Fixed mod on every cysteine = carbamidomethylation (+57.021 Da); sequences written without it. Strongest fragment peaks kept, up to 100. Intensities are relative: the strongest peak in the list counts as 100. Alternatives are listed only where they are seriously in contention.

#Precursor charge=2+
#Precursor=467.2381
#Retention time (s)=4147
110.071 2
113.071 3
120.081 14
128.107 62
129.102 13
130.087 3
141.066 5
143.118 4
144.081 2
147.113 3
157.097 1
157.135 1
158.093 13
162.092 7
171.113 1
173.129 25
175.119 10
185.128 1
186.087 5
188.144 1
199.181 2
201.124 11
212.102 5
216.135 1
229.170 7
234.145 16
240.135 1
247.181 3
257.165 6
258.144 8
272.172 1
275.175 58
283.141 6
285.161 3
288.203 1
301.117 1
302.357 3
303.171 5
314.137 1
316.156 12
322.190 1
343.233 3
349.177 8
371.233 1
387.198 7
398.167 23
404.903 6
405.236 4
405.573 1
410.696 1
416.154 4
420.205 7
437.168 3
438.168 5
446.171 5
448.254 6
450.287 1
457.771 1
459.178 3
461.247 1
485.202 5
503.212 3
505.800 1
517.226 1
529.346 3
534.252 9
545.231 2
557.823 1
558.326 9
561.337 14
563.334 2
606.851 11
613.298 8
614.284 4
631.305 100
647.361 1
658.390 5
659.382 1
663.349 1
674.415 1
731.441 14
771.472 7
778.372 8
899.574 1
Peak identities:
147.11,y1 +K
234.15,y2 +S
420.21,y4 +AD
534.25,y5 +N
631.31,y6 +P
316.16,y6^2
778.37,y7 +F
303.17,b2 +(+42.01)-LF
129.10,y1-18
130.09,y1-17
216.14,y2-18
517.23,y5-17
613.30,y6-18
614.28,y6-17
285.16,b2-18
128.11,a1
275.18,a2
212.10,internal PN
301.12,internal NAD
398.17,internal PNAD
485.20,internal PNADS
120.08,immonium F
Interpretation: (+42.01)-LFPNADSK, 99%
Chemical formula: C42H64N10O14
Precursor error: +1.4 ppm
Bond coverage: 6 of 7
Species: Homo sapiens
Order taken from the database: A5-D6
Another precursor seems to contribute: NAPSEKLEQILR, 3+, precursor 466.60. Ions: y1 175.12, b2 186.09, b3 283.14, y2 288.20, y4 529.35, y5 658.39, y6 771.47, y7 899.57

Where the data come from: Source species: Homo sapiens. Sample conditions: material: cultured breast cancer cells. The peptides result from digestion with trypsin. Peptides were fragmented with HCD.